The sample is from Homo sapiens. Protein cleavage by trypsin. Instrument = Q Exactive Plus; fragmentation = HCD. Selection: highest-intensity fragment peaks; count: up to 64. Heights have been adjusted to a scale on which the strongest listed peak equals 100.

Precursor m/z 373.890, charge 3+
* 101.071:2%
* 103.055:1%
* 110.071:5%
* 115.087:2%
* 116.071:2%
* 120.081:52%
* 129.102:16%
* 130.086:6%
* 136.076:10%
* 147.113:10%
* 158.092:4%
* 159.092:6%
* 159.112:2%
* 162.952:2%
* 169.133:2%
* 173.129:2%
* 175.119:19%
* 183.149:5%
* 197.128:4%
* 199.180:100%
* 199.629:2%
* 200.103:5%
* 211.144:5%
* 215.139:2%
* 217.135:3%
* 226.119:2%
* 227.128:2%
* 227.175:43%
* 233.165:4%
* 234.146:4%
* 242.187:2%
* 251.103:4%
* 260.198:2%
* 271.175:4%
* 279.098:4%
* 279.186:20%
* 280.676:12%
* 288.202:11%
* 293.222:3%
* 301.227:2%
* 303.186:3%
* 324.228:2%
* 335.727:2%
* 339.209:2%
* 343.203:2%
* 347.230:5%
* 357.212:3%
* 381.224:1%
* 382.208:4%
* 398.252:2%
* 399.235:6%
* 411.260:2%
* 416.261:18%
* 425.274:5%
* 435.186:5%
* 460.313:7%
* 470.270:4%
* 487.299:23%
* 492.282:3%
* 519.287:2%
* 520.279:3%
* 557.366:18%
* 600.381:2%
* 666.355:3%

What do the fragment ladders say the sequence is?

Precursor m/z 373.890 at 3+ works out to 1118.648 Da neutral mass.

y series from the C-terminal end, starting value H2O + H+ (19.018):
y1 175.119: +156.101 = R
y2 288.202: +113.083 = L/I
y3 416.261: +128.059 = Q
y4 487.299: +71.038 = A
y5 600.381: +113.082 = L/I
What remains between the final y ion and the whole peptide (MH+)? 519.27 = a gap (residues unknown)

b series | from N-terminus | start H+ (1.007):
b2 242.187: +241.180 = a gap that may be K + L/I (this step gives no order)
b3 357.212: +115.025 = D
b4 520.279: +163.067 = Y

That gives <241.180>DYLAQLR; these steps do not settle the rest. L = Leu or Ile.

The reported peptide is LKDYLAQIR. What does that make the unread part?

Gap 241.180 -> LK (241.179)
Calculated mass 1118.645 Da; observed 1118.648 Da.

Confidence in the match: 0.99
Identified fragments: 175.119 is y1 +R; 288.202 is y2 +I; 416.261 is y3 +Q; 487.299 is y4 +A; 600.381 is y5 +L; 242.187 is b2 +LK; 357.212 is b3 +D; 520.279 is b4 +Y; 158.092 is y1-NH3; 271.175 is y2-NH3; 398.252 is y3-H2O; 399.235 is y3-NH3; 470.270 is y4-NH3; 492.282 is a4; 101.071 is Imm-Q; 136.076 is Imm-Y